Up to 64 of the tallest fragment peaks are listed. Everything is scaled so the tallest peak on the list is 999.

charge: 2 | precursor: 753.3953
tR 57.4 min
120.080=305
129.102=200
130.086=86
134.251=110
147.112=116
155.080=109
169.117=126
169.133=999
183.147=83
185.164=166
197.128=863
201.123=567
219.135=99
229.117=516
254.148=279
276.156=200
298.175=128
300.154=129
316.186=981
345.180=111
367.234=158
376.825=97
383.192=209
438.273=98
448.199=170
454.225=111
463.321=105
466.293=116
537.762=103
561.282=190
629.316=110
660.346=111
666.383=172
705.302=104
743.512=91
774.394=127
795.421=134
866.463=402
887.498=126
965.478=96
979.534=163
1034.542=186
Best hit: DLATAFLNVLGN[+0.9840]EK
Match probability: 0.98
Modifications: deamidation on N12; Chemical formula: C67H108N16O23; Mass error: -0.8 ppm; Matched intensity: 36%; Cleavages seen: 10 of 13; Precursor neutral mass: 1504.776 Da
Interpreted peaks:
201.12: a2
229.12: b2
120.08: immonium F
383.19: b4-H2O
129.10: y1-H2O
276.16: y2
561.28: y5
1034.54: y9
448.20: y4
300.15: b3
774.39: y7
887.50: y8
147.11: y1
660.35: y6
454.23: b5-H2O
130.09: y1-NH3

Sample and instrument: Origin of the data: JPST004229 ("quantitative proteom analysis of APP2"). Sample origin: Arabidopsis thaliana. Digest: trypsin. Spectra from Orbitrap Exploris 480, fragmentation method HCD.